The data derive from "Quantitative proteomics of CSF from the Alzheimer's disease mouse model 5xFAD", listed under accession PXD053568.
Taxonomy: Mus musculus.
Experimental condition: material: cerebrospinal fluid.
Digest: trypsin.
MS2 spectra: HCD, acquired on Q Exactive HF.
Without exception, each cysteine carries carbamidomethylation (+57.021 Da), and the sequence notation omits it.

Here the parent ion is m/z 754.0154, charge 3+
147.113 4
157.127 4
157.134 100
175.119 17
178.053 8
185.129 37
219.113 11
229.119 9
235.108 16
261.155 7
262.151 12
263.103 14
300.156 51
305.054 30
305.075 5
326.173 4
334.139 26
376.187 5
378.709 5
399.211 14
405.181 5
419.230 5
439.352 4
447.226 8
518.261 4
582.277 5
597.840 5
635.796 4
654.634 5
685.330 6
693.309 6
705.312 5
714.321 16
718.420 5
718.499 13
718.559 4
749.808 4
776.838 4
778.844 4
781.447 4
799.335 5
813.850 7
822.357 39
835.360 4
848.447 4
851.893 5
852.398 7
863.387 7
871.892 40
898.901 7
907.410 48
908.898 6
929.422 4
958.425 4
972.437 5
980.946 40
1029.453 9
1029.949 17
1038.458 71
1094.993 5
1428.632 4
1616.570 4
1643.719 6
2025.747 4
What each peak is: no ion series assigned
Best hit: none found
Observed mass: 2259.024 Da